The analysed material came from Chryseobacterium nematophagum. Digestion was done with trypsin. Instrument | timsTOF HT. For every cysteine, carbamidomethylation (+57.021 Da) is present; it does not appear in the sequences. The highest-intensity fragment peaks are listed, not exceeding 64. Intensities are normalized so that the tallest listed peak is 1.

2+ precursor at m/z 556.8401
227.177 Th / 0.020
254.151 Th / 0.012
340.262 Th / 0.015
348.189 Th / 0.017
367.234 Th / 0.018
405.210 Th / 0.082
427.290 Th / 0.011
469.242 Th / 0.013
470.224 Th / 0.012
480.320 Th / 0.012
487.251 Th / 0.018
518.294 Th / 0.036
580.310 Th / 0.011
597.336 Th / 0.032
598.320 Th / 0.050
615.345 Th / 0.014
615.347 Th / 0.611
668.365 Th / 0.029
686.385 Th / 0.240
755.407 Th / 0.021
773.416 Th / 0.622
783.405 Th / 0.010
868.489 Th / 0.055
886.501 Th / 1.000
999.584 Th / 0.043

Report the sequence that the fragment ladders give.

Precursor record: m/z 556.8401 | charge 2+ | neutral mass 1111.666 Da.

y series, read from the C-terminus, beginning at water plus a proton (19.018):
y 348.189: +329.171 = residues left unassigned
y 405.210: +57.021 = G
y 518.294: +113.084 = L/I
y 615.347: +97.053 = P
y 686.385: +71.038 = A
y 773.416: +87.031 = S
y 886.501: +113.085 = L/I
y 999.584: +113.083 = L/I
From the last y ion to the intact peptide (MH+): 113.09 = L/I

b ions: N-terminus first, starting mass one proton (1.007):
b2 227.177: +226.170 = perhaps L/I + L/I
b3 340.262: +113.085 = L/I
b4 427.290: +87.028 = S

Combined: LLLSAPLG[329.171]. These steps give only the mass of each gap. L is written for L/I.

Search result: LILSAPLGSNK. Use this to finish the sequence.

The gap of 329.171 is SNK, calculated 329.170.
Whole peptide: calculated 1111.660 Da, measured 1111.666.

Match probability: 0.99
Labelled peaks: 227.177 b2 | 340.262 b3 | 348.189 y3 | 405.210 y4 | 427.290 b4 | 469.242 int(PLGSN) | 480.320 b5-H2O | 518.294 y5 | 597.336 y6-H2O | 598.320 y6-NH3 | 615.347 y6 | 686.385 y7 | 755.407 y8-H2O | 773.416 y8 | 868.489 y9-H2O | 886.501 y9 | 999.584 y10